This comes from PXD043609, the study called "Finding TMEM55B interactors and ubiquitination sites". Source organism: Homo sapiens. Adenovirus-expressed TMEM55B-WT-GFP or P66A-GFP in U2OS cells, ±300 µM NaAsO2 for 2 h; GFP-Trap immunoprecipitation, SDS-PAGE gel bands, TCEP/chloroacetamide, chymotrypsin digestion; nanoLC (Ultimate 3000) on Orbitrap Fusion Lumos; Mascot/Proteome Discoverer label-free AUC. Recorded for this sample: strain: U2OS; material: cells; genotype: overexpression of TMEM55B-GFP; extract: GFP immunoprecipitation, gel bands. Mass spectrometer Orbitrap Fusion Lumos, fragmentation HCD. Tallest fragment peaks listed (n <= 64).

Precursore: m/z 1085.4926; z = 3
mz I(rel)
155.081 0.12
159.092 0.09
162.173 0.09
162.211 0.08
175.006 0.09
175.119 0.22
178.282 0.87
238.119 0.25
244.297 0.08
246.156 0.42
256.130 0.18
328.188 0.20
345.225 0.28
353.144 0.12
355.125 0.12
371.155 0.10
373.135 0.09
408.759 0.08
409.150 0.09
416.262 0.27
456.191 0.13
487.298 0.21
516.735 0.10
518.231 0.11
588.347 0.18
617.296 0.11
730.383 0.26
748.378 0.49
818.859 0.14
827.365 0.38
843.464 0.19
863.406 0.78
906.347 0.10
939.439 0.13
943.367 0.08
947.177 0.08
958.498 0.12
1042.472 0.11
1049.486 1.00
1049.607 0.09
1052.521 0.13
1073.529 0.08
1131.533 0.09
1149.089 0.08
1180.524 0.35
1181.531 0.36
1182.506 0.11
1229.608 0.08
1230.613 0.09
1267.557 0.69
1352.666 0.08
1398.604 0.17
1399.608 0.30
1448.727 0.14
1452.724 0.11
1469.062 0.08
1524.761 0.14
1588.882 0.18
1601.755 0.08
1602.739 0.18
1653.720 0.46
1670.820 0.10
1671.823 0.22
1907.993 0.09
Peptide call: VLDMTGLLDDGVEQDPGTMSMWDC(cam)TAAVAR - 0.99
Mods: carbamidomethylation on C24
Formula: C135H216N36O49S4
Calculated mass: 3253.4400 Da
Error: +4.9 ppm
Intensity explained: 66%
Precursor neutral mass: 3253.456 Da
Assigned peaks: 155.081 PG internal, 159.092 immonium W, 175.119 y1, 238.119 PGT-18 internal, 246.156 y2, 256.130 PGT internal, 328.188 b3, 345.225 y3, 355.125 EQD-18 internal, 371.155 DPGT internal, 373.135 EQD internal, 416.262 y4, 487.298 y5, 516.735 y9-17^2, 588.347 y6, 617.296 b6, 730.383 b7, 748.378 y7, 818.859 y15-17^2, 827.365 y15^2, 843.464 b8, 863.406 y8, 958.498 b9, 1049.486 y9, 1073.529 b10, 1180.524 y10, 1181.531 y10 13C, 1229.608 b12, 1230.613 b12 13C, 1267.557 y11, 1398.604 y12, 1653.720 y15